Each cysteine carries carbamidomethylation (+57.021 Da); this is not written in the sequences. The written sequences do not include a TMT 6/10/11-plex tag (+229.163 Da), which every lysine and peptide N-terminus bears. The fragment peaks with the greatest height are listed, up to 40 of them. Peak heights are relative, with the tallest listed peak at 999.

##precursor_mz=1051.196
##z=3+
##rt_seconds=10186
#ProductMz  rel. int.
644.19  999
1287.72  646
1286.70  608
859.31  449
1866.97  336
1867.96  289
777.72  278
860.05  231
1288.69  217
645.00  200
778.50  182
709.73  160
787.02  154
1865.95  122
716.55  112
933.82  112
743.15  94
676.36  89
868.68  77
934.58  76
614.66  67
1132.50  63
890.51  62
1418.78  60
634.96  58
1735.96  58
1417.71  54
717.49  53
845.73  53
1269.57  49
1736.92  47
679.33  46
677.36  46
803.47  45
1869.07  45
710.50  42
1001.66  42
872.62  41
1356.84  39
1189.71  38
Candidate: TLMTPVQNLEQSYMPPDSSSPENK
ID confidence: strong
Runners-up: none close
Mods: only the fixed ones
Calculated mass: 3150.5619 Da
Taxon: Homo sapiens
Precursor neutral mass: 3150.566 Da
Stretches of unproven order: T1-T4, P5-V6, Q7-E10, S12-Y13, P16-S18, P21-K24
Labelled peaks:
y10++: 644.19
b4: 676.36
b4 13C: 677.36
y11++: 709.73
y4: 716.55
y4 13C: 717.49
b11++: 743.15
b12-H2O++: 777.72
y5: 803.47
b13-H2O++: 859.31
b6: 872.62
y6: 890.51
b14++: 933.82
y9: 1189.71
y10-NH3: 1269.57
y10: 1286.70
b10: 1356.84
y11: 1417.71
y11 13C: 1418.78
b14: 1865.95

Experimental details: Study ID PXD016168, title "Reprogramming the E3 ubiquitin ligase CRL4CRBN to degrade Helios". Sample: Homo sapiens. Conditions of this sample: run type: fraction series; strain: Jurkat; material: cells; health: T-cell acute lymphoblastic leukemia cell line; time: 4 hours; tmt channels: vehicle (DMSO) x3, ALV1 1 µM, ALV2 1 µM; fraction: 22. Proteins were proteolysed with trypsin. Precursors were fragmented using CID; instrument: Orbitrap Fusion Lumos. Fragment tolerance: 0.5 m/z.